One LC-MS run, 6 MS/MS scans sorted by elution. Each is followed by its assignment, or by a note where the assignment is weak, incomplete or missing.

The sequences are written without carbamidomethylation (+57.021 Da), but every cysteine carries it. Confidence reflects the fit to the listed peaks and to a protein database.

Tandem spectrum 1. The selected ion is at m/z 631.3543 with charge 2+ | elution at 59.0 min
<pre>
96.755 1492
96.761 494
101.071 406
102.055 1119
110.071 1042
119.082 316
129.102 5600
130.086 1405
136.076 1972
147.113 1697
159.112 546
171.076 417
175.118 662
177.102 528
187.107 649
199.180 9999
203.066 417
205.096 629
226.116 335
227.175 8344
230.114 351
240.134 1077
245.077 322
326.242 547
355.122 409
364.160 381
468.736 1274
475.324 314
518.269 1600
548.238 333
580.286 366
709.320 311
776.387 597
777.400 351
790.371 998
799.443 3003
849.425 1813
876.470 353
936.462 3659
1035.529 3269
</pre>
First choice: LIVSGSDDKTVK
Conf.: 85%
Alternatives: none
Elemental formula: C54H96N14O20 | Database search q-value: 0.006 | Stretches of unproven order: G5-D8, K9-V11
Peak identities:
<pre>
96.755 1492 "?"
96.761 494 "?"
101.071 406 "?"
102.055 1119 "?"
110.071 1042 "?"
119.082 316 "?"
129.102 5600 "y1-H2O"
130.086 1405 "y1-NH3"
136.076 1972 "?"
147.113 1697 "y1"
159.112 546 "int VS-CO"
171.076 417 "?"
175.118 662 "?"
177.102 528 "?"
187.107 649 "int VS"
199.180 9999 "a2"
203.066 417 "int SD"
205.096 629 "?"
226.116 335 "?"
227.175 8344 "b2"
230.114 351 "?"
240.134 1077 "?"
245.077 322 "?"
326.242 547 "b3"
355.122 409 "?"
364.160 381 "?"
468.736 1274 "y9++"
475.324 314 "y4"
518.269 1600 "y10++"
548.238 333 "?"
580.286 366 "?"
709.320 311 "?"
776.387 597 "?"
777.400 351 "?"
790.371 998 "?"
799.443 3003 "?"
849.425 1813 "y8"
876.470 353 "?"
936.462 3659 "y9"
1035.529 3269 "y10"
</pre>

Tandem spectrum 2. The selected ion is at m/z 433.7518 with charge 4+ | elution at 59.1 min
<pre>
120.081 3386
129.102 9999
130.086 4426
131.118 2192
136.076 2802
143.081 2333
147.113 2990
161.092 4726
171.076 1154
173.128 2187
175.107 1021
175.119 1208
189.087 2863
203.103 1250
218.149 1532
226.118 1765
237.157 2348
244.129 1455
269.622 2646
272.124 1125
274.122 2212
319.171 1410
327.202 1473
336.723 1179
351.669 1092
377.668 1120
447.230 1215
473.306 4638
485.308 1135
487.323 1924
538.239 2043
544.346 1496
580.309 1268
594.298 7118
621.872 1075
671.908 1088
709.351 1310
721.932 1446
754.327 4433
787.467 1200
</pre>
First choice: none found

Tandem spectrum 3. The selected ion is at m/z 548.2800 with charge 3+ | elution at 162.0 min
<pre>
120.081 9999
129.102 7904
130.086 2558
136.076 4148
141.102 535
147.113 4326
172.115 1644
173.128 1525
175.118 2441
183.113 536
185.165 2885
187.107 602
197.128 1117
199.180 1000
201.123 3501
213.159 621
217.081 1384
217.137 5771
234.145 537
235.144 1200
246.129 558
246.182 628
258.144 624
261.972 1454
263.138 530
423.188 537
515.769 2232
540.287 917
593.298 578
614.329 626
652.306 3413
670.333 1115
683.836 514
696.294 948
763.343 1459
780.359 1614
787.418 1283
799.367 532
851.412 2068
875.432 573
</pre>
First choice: VIKDFM[Oxidation]IQGGDFTR
Conf.: 70%
Alternatives: none
Peak identities:
<pre>
120.081 9999 "imm. F"
129.102 7904 "?"
130.086 2558 "?"
136.076 4148 "?"
141.102 535 "?"
147.113 4326 "?"
172.115 1644 "?"
173.128 1525 "?"
175.118 2441 "y1"
183.113 536 "?"
185.165 2885 "a2"
187.107 602 "?"
197.128 1117 "?"
199.180 1000 "?"
201.123 3501 "?"
213.159 621 "b2"
217.081 1384 "?"
217.137 5771 "?"
234.145 537 "?"
235.144 1200 "?"
246.129 558 "?"
246.182 628 "?"
258.144 624 "?"
261.972 1454 "?"
263.138 530 "?"
423.188 537 "?"
515.769 2232 "b9-H2O++"
540.287 917 "?"
593.298 578 "?"
614.329 626 "?"
652.306 3413 "y6"
670.333 1115 "?"
683.836 514 "?"
696.294 948 "?"
763.343 1459 "y7-NH3"
780.359 1614 "y7"
787.418 1283 "?"
799.367 532 "?"
851.412 2068 "?"
875.432 573 "y8-H2O"
</pre>

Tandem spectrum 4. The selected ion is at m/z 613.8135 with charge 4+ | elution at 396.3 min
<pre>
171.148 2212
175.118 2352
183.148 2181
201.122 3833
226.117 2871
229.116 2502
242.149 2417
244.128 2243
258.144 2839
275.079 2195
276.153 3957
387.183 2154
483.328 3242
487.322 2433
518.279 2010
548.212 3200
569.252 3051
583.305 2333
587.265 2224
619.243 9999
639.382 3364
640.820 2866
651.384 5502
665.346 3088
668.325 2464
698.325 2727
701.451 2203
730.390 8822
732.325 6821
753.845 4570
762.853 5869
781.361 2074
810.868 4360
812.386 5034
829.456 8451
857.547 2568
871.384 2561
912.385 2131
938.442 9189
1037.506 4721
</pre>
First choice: KLQISCVVEDDKVGTDFLEEK
Conf.: 99%
Alternatives: none
Elemental formula: C106H174N26O38S | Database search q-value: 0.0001 | Stretches of unproven order: K1-I4, S5-C6, G14-D16, L18-E19, E20-K21
Peak identities:
<pre>
171.148 2212 "?"
175.118 2352 "?"
183.148 2181 "?"
201.122 3833 "int IS"
226.117 2871 "?"
229.116 2502 "int VE"
242.149 2417 "int LQ"
244.128 2243 "int DK"
258.144 2839 "y2-H2O"
275.079 2195 "?"
276.153 3957 "y2"
387.183 2154 "y3-H2O"
483.328 3242 "b4"
487.322 2433 "?"
518.279 2010 "y4"
548.212 3200 "?"
569.252 3051 "?"
583.305 2333 "y10++"
587.265 2224 "?"
619.243 9999 "?"
639.382 3364 "?"
640.820 2866 "y11++"
651.384 5502 "?"
665.346 3088 "y5"
668.325 2464 "?"
698.325 2727 "y12++"
701.451 2203 "?"
730.390 8822 "b6"
732.325 6821 "?"
753.845 4570 "y13-H2O++"
762.853 5869 "y13++"
781.361 2074 "?"
810.868 4360 "?"
812.386 5034 "y14++"
829.456 8451 "b7"
857.547 2568 "?"
871.384 2561 "?"
912.385 2131 "?"
938.442 9189 "y8"
1037.506 4721 "y9"
</pre>

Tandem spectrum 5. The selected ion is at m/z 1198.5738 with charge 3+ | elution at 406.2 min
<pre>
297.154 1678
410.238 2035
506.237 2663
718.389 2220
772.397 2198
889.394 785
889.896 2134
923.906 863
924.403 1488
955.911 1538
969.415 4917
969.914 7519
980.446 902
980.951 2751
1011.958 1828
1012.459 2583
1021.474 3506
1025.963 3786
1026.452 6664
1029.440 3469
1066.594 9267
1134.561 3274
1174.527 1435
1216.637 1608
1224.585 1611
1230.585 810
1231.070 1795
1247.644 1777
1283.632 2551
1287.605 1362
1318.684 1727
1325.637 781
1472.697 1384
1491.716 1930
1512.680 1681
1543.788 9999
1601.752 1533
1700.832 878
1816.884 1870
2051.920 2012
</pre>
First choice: AIVDCGFEHPSAVQHECIPQAILGMDVICQAK
Conf.: 90%
Alternatives: none
Elemental formula: C154H245N43O48S4 | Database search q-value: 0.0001 | Stretches of unproven order: A1-H9, P10-E16, P19-Q20, G24-D26, V27-I28, C29-K32
Peak identities:
<pre>
297.154 1678 "int PQA"
410.238 2035 "int IPQA"
506.237 2663 "y4"
718.389 2220 "y6"
772.397 2198 "y14++"
889.394 785 "b16++"
889.896 2134 "?"
923.906 863 "?"
924.403 1488 "?"
955.911 1538 "?"
969.415 4917 "b17++"
969.914 7519 "b17++ M+1"
980.446 902 "?"
980.951 2751 "?"
1011.958 1828 "?"
1012.459 2583 "?"
1021.474 3506 "y9"
1025.963 3786 "b18++"
1026.452 6664 "?"
1029.440 3469 "b9"
1066.594 9267 "?"
1134.561 3274 "y10"
1174.527 1435 "?"
1216.637 1608 "?"
1224.585 1611 "?"
1230.585 810 "b22++"
1231.070 1795 "?"
1247.644 1777 "y11"
1283.632 2551 "?"
1287.605 1362 "?"
1318.684 1727 "y12"
1325.637 781 "?"
1472.697 1384 "?"
1491.716 1930 "?"
1512.680 1681 "?"
1543.788 9999 "y14"
1601.752 1533 "?"
1700.832 878 "?"
1816.884 1870 "y16"
2051.920 2012 "?"
</pre>

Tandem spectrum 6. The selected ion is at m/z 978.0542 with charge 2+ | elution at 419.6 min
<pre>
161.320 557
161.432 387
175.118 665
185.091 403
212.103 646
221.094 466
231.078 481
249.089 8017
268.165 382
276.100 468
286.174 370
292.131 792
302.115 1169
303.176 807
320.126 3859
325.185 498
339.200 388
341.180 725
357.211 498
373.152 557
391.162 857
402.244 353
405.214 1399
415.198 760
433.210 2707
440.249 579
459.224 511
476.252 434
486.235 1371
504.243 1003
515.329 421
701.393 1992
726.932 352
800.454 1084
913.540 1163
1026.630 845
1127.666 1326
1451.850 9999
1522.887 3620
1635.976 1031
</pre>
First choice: M[Oxidation]TAIAPNLTLLVGELVGAR
Conf.: 99%
Alternatives: none
Elemental formula: C86H151N23O26S | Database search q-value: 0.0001 | Stretches of unproven order: M1-T2, P6-L8, G13-E14, G17-A18
Peak identities:
<pre>
161.320 557 "?"
161.432 387 "?"
175.118 665 "y1"
185.091 403 "b2-CH4SO"
212.103 646 "int PN"
221.094 466 "a2"
231.078 481 "b2-H2O"
249.089 8017 "b2"
268.165 382 "int TAI-H2O"
276.100 468 "?"
286.174 370 "int TAI"
292.131 792 "a3"
302.115 1169 "b3-H2O"
303.176 807 "y3"
320.126 3859 "b3"
325.185 498 "int PNL"
339.200 388 "?"
341.180 725 "?"
357.211 498 "int TAIA"
373.152 557 "?"
391.162 857 "?"
402.244 353 "y4"
405.214 1399 "a4"
415.198 760 "b4-H2O"
433.210 2707 "b4"
440.249 579 "b5-CH4SO"
459.224 511 "?"
476.252 434 "a5"
486.235 1371 "b5-H2O"
504.243 1003 "b5"
515.329 421 "y5"
701.393 1992 "y7"
726.932 352 "?"
800.454 1084 "y8"
913.540 1163 "y9"
1026.630 845 "y10"
1127.666 1326 "y11"
1451.850 9999 "y14"
1522.887 3620 "y15"
1635.976 1031 "y16"
</pre>

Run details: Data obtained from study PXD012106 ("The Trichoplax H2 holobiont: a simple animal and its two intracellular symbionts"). The sample material stems from Trichoplax sp. H2. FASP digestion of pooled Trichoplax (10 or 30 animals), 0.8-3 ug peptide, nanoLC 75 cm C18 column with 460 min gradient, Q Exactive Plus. The sample: material: whole animals. The proteins underwent trypsin digestion. Fragmentation was done with HCD.